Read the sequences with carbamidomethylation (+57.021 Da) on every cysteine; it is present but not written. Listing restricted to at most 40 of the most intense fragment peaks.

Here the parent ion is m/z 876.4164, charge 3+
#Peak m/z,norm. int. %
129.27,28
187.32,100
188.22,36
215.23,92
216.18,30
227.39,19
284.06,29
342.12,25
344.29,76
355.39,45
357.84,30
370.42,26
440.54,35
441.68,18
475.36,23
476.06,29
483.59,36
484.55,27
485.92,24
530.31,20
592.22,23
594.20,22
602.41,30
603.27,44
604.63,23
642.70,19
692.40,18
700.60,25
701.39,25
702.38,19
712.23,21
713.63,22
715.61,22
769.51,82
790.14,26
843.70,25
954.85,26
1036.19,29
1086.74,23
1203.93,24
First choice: DVELNELEPEKQPMNAADGAAAGEK at M+1
Reliability: 0.25
Alternative assignments: DVELNELEPEKQPMN[+0.9840]AADGAAAGEK [0.20]
The 1 Da shift has two readings: isotope or deamidation.
Fragment ions for the leading candidate: a2 187.32, b2 215.23, b3 344.29, y7 603.27, y1-18 129.27, y8-17 701.39, b6 or y8-18 700.60, y5 475.36, y16^3+ 530.31

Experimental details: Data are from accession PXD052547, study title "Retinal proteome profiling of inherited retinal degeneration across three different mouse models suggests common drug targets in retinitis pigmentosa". Taxonomy: Mus musculus. The sample: material: retina; genotype: RhoP23H/WT heterozygous; health: retinitis pigmentosa model (autosomal dominant). Digestion protease: trypsin. Instrument: Orbitrap Fusion Lumos; fragmentation: HCD. The fragment scans are low resolution (about ±0.5 m/z).